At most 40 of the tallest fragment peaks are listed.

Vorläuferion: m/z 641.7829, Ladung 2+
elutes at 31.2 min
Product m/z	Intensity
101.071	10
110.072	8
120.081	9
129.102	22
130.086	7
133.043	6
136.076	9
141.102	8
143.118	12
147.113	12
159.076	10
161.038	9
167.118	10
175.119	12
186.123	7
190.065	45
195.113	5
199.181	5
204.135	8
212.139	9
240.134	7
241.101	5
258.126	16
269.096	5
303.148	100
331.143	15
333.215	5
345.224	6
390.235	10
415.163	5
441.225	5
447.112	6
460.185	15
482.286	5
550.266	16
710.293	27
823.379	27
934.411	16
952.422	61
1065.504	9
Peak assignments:
147.113 → y1+
333.215 → y3+
390.235 → y4+
550.266 → y5+
710.293 → y6+
823.379 → y7+
952.422 → y8+
1065.504 → y9+
331.143 → b2+
460.185 → b3+
129.102 → y1-H2O+
130.086 → y1-NH3+
934.411 → y8-H2O+
190.065 → a1+
303.148 → a2+
133.043 → imm(C(cam))
Best hit: [Carbamidomethyl]-C[Carbamidomethyl]IELC[Carbamidomethyl]C[Carbamidomethyl]GSVK
Confidence: 75%
Observed mass: 1281.551 Da

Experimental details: The sample derives from Equus caballus. The study examines how the proteome and transcriptome of the equine embryo change during maternal recognition of pregnancy. Embryos were collected by uterine flushing from mares on days 10 to 13 after ovulation, and proteins were compared mainly between small (≤5 mm) and large (≥7 mm) embryos. Experimental condition: material: embryo (conceptus). Proteins were cut into peptides with trypsin. Recorded with HCD fragmentation (instrument: Q Exactive HF).